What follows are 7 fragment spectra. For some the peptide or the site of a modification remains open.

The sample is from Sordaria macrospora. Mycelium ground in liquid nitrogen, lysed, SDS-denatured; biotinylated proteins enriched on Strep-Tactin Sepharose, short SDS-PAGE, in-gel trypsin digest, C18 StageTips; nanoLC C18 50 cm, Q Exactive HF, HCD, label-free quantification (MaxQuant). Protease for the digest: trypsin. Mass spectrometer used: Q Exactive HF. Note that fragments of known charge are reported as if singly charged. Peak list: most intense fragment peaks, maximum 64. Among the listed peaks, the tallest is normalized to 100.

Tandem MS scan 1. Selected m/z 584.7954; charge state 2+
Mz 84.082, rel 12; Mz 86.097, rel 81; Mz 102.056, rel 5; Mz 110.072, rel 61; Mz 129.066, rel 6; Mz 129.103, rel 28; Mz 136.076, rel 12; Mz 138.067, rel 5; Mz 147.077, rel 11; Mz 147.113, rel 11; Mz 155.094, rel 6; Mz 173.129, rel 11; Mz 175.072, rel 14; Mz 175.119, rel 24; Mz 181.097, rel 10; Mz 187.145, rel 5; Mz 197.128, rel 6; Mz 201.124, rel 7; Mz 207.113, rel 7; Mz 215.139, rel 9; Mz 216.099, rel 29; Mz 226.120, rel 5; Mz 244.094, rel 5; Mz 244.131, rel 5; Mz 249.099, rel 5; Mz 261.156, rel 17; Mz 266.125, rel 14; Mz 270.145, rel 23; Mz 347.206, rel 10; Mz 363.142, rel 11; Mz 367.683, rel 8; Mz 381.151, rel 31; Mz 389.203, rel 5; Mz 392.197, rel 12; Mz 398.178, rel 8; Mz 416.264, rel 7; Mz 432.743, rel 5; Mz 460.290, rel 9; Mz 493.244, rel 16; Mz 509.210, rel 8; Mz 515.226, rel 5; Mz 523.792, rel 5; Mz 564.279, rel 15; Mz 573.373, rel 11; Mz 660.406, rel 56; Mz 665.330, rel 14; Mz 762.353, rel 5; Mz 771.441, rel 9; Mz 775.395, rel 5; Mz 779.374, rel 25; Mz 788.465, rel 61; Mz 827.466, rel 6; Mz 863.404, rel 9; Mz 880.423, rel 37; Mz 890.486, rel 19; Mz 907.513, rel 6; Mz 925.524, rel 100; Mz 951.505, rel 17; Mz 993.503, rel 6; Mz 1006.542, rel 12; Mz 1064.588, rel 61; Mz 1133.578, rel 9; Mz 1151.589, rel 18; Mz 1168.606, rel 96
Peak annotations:
m/z 147.113: y1 +K
m/z 261.156: y2 +N
m/z 392.197: y3 +M
m/z 493.244: y4 +T
m/z 564.279: y5 +A
m/z 665.330: y6 +T
m/z 779.374: y7 +N
m/z 880.423: y8 +T
m/z 993.503: y9 +I
m/z 175.072: b2 +SS
m/z 389.203: b4 +IT
m/z 129.103: y1-H2O
m/z 244.131: y2-NH3
m/z 762.353: y7-NH3
m/z 270.145: b3-H2O
m/z 147.077: a2
m/z 84.082: immonium K-NH3
m/z 86.097: immonium L/I
Sequences that fit:
  SSITNTATMNK selected as M+1 [0.90]

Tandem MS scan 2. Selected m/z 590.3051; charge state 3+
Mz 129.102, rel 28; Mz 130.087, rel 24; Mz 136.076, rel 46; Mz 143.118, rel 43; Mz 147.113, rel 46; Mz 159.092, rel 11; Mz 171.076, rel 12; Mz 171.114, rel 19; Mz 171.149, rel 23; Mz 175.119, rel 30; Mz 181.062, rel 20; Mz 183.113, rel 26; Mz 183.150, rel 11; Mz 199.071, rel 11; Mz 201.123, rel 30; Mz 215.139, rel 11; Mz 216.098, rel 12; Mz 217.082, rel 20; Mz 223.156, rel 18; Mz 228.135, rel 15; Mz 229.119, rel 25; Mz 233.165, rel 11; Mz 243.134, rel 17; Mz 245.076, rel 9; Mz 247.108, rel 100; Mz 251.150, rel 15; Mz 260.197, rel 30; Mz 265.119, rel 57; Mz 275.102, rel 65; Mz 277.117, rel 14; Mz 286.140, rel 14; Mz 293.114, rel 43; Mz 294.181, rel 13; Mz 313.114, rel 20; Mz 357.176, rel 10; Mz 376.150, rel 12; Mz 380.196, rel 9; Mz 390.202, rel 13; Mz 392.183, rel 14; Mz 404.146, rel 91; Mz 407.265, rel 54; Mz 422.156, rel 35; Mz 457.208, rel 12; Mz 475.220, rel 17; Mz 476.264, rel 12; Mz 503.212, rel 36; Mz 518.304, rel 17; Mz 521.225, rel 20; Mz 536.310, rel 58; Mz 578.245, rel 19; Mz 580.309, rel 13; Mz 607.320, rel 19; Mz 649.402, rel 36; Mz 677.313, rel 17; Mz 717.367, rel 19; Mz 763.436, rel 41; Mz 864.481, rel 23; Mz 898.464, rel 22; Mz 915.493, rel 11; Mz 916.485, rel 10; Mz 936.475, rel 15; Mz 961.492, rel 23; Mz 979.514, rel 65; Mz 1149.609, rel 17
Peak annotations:
m/z 147.113: y1 +K
m/z 260.197: y2 +L
m/z 407.265: y3 +F
m/z 536.310: y4 +E
m/z 763.436: y6 +NI
m/z 864.481: y7 +T
m/z 979.514: y8 +S[Formyl]
m/z 1149.609: y10 +GL
m/z 293.114: b2 +EY
m/z 422.156: b3 +E
m/z 521.225: b4 +V
m/z 677.313: b6 +VG
m/z 129.102: y1-H2O
m/z 130.087: y1-NH3
m/z 518.304: y4-H2O
m/z 961.492: y8-H2O
m/z 275.102: b2-H2O
m/z 404.146: b3-H2O
m/z 503.212: b4-H2O
m/z 265.119: a2
m/z 143.118: GL-CO internal
m/z 171.114: GL internal
m/z 199.071: S[Formyl]T-H2O internal
m/z 201.123: EV-CO internal
m/z 215.139: IE-CO internal
m/z 216.098: TN internal
m/z 217.082: S[Formyl]T internal
m/z 228.135: NI internal
m/z 229.119: EV internal
m/z 243.134: IE internal
m/z 277.117: EF internal
m/z 286.140: GLS[Formyl] internal
m/z 357.176: NIE internal
m/z 390.202: IEF internal
m/z 392.183: YEV internal
m/z 136.076: immonium Y
Sequences that fit:
  EYEVVGLS[Formyl]TNIEFLK [0.85]
  something unlisted [0.15]

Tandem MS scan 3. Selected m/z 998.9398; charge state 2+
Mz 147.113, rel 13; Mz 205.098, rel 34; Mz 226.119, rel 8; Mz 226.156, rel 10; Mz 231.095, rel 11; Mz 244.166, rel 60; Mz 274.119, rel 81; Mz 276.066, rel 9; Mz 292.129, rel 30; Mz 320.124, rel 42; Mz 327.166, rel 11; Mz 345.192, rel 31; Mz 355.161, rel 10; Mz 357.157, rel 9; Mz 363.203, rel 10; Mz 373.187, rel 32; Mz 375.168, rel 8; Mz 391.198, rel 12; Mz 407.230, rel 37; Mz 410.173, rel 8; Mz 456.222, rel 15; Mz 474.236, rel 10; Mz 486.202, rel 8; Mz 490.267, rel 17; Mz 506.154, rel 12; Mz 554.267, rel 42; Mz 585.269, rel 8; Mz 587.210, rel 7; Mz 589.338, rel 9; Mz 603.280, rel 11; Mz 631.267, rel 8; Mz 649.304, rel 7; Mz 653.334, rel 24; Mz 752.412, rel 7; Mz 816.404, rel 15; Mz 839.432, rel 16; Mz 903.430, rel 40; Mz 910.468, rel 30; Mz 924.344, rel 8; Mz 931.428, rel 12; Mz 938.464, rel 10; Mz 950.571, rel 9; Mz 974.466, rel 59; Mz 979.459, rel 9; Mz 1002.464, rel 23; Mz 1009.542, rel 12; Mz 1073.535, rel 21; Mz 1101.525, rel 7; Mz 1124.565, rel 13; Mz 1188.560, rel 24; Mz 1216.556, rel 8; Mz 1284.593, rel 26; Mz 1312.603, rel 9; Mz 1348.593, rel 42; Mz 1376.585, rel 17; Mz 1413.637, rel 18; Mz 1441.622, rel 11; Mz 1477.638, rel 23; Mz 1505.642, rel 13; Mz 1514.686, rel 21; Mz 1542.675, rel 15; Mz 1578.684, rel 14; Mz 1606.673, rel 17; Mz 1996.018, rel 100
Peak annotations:
m/z 147.113: y1 +K
m/z 244.166: y2 +P
m/z 407.230: y3 +Y
m/z 554.267: y4 +M[Oxidation]
m/z 653.334: y5 +V
m/z 816.404: y6 +Y
m/z 903.430: y7 +S
m/z 974.466: y8 +A
m/z 1073.535: y9 +V
m/z 1188.560: y10 +D
m/z 1348.593: y11 +C[Carbamidomethyl]
m/z 1477.638: y12 +E
m/z 1606.673: y13 +T[Formyl]
m/z 205.098: b2 +FG
m/z 292.129: b3 +S
m/z 391.198: b4 +V
m/z 924.344: b8
m/z 226.156: y2-H2O
m/z 490.267: y4-CH4SO
m/z 589.338: y5-CH4SO
m/z 839.432: y7-CH4SO
m/z 910.468: y8-CH4SO
m/z 1009.542: y9-CH4SO
m/z 1124.565: y10-CH4SO
m/z 1284.593: y11-CH4SO
m/z 1413.637: y12-CH4SO
m/z 1542.675: y13-CH4SO
m/z 274.119: b3-H2O
m/z 373.187: b4-H2O
m/z 363.203: a4
m/z 276.066: C[Carbamidomethyl]D internal
m/z 410.173: YVM[Oxidation] internal
Sequences that fit:
  FGSVT[Formyl]EC[Carbamidomethyl]DVASYVM[Oxidation]YPK [0.70]
  something unlisted [0.30]

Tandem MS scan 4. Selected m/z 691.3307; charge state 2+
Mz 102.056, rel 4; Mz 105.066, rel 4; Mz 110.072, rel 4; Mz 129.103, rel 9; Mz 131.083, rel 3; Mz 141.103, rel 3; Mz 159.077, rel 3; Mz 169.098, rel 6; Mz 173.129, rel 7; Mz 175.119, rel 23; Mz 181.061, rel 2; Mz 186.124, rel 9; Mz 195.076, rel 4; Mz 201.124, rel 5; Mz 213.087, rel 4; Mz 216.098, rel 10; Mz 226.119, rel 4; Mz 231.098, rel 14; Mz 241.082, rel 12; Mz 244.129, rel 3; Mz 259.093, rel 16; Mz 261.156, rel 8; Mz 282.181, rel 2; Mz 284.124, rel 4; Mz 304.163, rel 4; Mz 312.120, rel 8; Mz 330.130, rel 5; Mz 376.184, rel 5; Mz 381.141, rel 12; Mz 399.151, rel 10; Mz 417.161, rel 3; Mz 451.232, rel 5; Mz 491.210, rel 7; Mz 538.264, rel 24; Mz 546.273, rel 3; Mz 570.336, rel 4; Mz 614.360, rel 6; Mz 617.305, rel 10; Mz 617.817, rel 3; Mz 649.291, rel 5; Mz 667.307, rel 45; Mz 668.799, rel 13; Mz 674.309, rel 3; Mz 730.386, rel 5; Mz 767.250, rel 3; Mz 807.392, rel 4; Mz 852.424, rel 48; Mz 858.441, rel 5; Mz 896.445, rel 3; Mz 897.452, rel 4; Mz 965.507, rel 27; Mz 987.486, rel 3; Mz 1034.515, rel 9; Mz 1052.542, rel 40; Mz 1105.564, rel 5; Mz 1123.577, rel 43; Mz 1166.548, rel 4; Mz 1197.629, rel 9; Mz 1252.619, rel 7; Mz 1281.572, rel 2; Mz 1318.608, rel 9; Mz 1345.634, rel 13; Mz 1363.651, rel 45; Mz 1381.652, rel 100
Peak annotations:
m/z 175.119: y1 +R
m/z 304.163: y2 +E
m/z 451.232: y3 +F
m/z 538.264: y4 +S
m/z 667.307: y5 +E
m/z 852.424: y6 +K[Carbamidomethyl]
m/z 965.507: y7 +L
m/z 1052.542: y8 +S
m/z 1123.577: y9 +A
m/z 1252.619: y10 +E
m/z 259.093: b2 +EE
m/z 330.130: b3 +A
m/z 417.161: b4 +S
m/z 649.291: y5-H2O
m/z 1105.564: y9-H2O
m/z 241.082: b2-H2O
m/z 312.120: b3-H2O
m/z 399.151: b4-H2O
m/z 102.056: a1
m/z 231.098: a2
m/z 131.083: AS-CO internal
m/z 159.077: AS internal
m/z 173.129: SL-CO internal
m/z 201.124: SL internal
Sequences that fit:
  EEASLK[Carbamidomethyl]ESFER [0.75]
  something unlisted [0.25]

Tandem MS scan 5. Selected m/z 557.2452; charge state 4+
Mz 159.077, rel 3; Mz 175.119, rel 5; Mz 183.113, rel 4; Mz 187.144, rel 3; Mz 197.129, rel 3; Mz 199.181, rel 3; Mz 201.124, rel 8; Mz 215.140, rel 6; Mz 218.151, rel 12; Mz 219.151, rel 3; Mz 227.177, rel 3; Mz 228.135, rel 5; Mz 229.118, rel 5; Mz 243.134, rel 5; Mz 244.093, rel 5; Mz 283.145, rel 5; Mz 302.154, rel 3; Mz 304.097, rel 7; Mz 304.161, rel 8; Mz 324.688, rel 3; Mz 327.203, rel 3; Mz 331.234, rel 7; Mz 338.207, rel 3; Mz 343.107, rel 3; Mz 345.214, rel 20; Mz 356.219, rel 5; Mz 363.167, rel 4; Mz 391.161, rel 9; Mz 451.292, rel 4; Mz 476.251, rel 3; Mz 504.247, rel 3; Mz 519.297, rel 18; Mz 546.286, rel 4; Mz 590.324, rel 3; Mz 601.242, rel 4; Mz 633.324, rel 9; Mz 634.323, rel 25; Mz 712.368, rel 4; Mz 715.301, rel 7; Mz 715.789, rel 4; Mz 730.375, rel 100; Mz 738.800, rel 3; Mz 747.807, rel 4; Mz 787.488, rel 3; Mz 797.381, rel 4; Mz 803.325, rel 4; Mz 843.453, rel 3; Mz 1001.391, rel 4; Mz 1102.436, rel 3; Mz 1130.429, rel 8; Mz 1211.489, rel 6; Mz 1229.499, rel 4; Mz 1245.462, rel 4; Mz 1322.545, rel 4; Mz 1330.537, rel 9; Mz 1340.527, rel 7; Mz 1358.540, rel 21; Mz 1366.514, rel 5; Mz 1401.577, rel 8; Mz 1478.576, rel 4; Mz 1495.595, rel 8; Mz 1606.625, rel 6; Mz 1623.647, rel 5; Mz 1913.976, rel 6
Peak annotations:
m/z 218.151: y2 +AK
m/z 331.234: y3 +I
m/z 519.297: y5 +GM
m/z 634.323: y6 +D
m/z 797.381: y7 +Y
m/z 747.807: y14^2
m/z 1623.647: y15 +E
m/z 229.118: b2 +ID
m/z 504.247: b5 +AGF
m/z 1229.499: b12
m/z 1358.540: b13 +E
m/z 738.800: y14-H2O^2
m/z 1606.625: y15-NH3
m/z 803.325: y15-H2O^2
m/z 1211.489: b12-H2O
m/z 1340.527: b13-H2O
m/z 201.124: a2
m/z 476.251: a5
m/z 244.093: DAG internal
m/z 302.154: GMI internal
m/z 304.097: DGM internal
m/z 391.161: DAGF internal
Sequences that fit:
  IDAGFVEGDTVSEAYDGMIAK + a calcium ion in place of two protons (+37.947 Da) (site open) [0.90]

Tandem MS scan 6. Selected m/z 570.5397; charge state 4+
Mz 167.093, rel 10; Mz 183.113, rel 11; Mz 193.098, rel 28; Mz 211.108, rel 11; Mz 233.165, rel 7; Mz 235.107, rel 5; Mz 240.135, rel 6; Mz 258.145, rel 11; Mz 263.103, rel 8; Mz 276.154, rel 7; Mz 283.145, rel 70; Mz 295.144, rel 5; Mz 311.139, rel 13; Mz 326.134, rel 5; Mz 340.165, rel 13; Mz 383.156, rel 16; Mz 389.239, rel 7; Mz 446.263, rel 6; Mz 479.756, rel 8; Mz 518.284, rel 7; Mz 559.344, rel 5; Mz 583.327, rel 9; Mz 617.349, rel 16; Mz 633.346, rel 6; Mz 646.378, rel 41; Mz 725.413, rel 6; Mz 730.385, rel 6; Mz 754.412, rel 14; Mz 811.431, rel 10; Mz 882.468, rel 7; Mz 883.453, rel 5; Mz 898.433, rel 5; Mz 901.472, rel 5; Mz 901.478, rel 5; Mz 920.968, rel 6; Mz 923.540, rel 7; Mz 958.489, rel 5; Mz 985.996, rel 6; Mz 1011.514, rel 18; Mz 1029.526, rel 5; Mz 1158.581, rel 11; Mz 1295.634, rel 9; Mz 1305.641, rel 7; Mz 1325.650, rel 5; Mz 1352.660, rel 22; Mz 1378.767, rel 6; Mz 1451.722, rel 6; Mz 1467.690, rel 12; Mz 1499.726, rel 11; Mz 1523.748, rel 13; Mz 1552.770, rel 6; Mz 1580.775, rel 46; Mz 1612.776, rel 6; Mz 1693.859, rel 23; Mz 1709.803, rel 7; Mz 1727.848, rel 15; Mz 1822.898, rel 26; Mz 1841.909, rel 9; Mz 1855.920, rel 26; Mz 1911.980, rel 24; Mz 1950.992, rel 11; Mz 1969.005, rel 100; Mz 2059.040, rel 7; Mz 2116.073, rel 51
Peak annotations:
m/z 276.154: y2 +EK
m/z 389.239: y3 +L
m/z 518.284: y4 +E
m/z 617.349: y5 +V
m/z 811.431: y6 +H[Carbamidomethyl]
m/z 958.489: y7 +F
m/z 479.756: y7^2
m/z 1612.776: y13
m/z 1855.920: y15 +SR
m/z 1969.005: y16 +L
m/z 2116.073: y17 +F
m/z 311.139: b2 +YF
m/z 258.145: y2-H2O
m/z 1950.992: y16-H2O
m/z 283.145: a2
Sequences that fit:
  YFLSRPEIGEEFH[Carbamidomethyl]VELEK [0.25]
  YFLSRPE[Carbamidomethyl]IGEEFHVELEK [0.15]
  YFLSRPEIGEE[Carbamidomethyl]FHVELEK [0.15]
  YFLSRPEIGE[Carbamidomethyl]EFHVELEK [0.10]
  something unlisted [0.35]

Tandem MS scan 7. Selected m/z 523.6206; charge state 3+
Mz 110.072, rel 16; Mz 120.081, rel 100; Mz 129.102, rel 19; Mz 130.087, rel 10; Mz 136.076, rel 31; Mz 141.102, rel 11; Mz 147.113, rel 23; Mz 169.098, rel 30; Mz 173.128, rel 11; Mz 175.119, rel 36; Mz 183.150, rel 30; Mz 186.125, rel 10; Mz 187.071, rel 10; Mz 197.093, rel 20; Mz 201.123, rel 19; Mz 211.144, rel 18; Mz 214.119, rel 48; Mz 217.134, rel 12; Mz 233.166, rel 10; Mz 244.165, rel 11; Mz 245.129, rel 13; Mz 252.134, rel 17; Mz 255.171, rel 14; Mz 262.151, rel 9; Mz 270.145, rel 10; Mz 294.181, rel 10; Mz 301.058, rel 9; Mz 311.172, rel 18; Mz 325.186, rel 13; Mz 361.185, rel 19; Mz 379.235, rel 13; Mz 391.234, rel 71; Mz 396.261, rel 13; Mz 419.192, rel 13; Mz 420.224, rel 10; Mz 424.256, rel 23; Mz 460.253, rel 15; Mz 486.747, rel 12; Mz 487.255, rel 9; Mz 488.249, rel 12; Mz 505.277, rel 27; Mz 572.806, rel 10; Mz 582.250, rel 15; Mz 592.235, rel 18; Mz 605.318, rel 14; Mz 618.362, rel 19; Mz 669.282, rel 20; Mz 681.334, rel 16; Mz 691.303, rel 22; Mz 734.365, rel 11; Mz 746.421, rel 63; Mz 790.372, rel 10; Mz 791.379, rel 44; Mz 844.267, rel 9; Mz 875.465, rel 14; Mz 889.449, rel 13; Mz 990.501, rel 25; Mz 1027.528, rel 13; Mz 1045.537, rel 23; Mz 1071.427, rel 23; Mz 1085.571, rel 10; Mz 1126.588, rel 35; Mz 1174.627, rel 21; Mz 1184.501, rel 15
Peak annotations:
m/z 147.113: y1 +K
m/z 294.181: y2 +F
m/z 391.234: y3 +P
m/z 505.277: y4 +N
m/z 618.362: y5 +L
m/z 746.421: y7 +GA
m/z 875.465: y8 +E
m/z 572.806: y11^2 +PAT
m/z 214.119: b2 +VN
m/z 311.172: b3 +P
m/z 424.256: b4 +L
m/z 129.102: y1-H2O
m/z 130.087: y1-NH3
m/z 488.249: y4-NH3
m/z 1126.588: y11-H2O
m/z 197.093: b2-NH3
m/z 186.125: a2
m/z 396.261: a4
m/z 252.134: PAT-H2O internal
m/z 270.145: PAT internal
m/z 325.186: NPL internal
m/z 379.235: PLPA internal
m/z 120.081: immonium F
Sequences that fit:
  VNPLPATEGALNPFK selected as M+1 [0.99]